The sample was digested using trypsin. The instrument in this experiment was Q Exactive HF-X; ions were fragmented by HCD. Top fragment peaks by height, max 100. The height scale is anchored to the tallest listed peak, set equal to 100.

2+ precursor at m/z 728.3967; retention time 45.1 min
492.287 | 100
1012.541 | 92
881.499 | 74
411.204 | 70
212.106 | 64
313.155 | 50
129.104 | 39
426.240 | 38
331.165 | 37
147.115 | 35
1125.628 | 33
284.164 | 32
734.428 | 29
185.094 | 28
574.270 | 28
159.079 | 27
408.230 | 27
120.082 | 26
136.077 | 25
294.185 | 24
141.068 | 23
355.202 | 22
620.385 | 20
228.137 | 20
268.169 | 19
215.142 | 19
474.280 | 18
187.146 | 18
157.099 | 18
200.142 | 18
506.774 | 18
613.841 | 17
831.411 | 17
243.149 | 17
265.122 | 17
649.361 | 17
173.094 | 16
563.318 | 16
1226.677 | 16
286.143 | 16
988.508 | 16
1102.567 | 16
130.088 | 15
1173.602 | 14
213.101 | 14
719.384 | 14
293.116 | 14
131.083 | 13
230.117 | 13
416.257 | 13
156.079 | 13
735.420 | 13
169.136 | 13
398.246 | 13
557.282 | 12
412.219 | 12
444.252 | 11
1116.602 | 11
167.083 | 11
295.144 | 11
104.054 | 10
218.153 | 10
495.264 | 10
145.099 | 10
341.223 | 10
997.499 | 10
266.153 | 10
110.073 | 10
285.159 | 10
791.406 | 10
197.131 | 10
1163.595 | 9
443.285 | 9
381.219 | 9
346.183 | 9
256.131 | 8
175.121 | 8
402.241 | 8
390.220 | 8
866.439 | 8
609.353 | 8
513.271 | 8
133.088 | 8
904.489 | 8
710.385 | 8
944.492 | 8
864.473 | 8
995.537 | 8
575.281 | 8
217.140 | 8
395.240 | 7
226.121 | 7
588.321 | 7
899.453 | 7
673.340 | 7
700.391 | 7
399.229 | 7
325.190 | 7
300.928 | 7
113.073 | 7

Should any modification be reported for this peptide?
Modifications to report: none.

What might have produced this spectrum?
GTATLMFNKPTFK (99%)

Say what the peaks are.
147.115 is y1, 294.185 is y2, 492.287 is y4, 620.385 is y5, 734.428 is y6, 881.499 is y7, 1012.541 is y8, 506.774 is y8^2, 1125.628 is y9, 563.318 is y9^2, 1226.677 is y10, 613.841 is y10^2, 649.361 is y11^2, 159.079 is b2, 230.117 is b3, 331.165 is b4, 444.252 is b5, 129.104 is y1-H2O, 130.088 is y1-NH3, 474.280 is y4-H2O, 864.473 is y7-NH3, 141.068 is b2-H2O, 212.106 is b3-H2O, 313.155 is b4-H2O, 426.240 is b5-H2O, 557.282 is b6-H2O, 131.083 is a2, 416.257 is a5, 719.384 is prec-H2O^2, 145.099 is TA-CO internal, 173.094 is TA internal, 187.146 is TL-CO internal, 197.131 is TL-H2O internal, 215.142 is TL internal, 243.149 is NK internal, 346.183 is TLM internal, 390.220 is FNK internal, 104.054 is imm M, 120.082 is imm F

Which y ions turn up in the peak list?
y1, y2, y4, y5, y6, y7, y8, y9, y10 and y11.

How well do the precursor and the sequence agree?
m/z (calc) = 728.3869; error = +13.5 ppm.

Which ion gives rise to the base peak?
That's y4 at m/z 492.287, in other words the last 4 residues (PTFK), charge 1+.

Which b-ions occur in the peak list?
b2, b3, b4 and b5.